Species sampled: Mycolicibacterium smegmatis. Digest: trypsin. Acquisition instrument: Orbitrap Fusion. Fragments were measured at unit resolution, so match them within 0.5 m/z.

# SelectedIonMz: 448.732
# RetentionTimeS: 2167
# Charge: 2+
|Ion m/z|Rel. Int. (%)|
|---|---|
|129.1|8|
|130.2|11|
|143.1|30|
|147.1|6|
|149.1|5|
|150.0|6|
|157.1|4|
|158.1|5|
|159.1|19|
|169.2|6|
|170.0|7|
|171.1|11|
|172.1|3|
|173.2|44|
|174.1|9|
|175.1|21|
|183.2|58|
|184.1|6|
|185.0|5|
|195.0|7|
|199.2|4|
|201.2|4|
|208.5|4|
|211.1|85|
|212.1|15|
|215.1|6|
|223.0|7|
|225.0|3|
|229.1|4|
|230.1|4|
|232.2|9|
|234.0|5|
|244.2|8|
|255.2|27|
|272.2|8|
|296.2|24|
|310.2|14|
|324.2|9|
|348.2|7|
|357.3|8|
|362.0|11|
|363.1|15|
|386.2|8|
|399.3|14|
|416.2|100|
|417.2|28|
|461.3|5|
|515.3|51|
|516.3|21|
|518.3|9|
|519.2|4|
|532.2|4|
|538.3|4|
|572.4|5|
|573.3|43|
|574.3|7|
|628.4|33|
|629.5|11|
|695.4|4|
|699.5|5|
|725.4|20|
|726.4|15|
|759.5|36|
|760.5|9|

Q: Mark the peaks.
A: 157.1 (y1-18), 158.1 (y1-17), 159.1 (immonium W), 175.1 (y1), 255.2 (y2-17), 272.2 (y2), 296.2 (a2), 324.2 (b2), 363.1 (b3-18), 386.2 (y3-17), 573.3 (y5), 574.3 (y5+i), 759.5 (y6), 760.5 (y6+i)

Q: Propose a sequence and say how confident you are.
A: HWGLMPR, very strong

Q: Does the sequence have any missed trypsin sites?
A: No, none.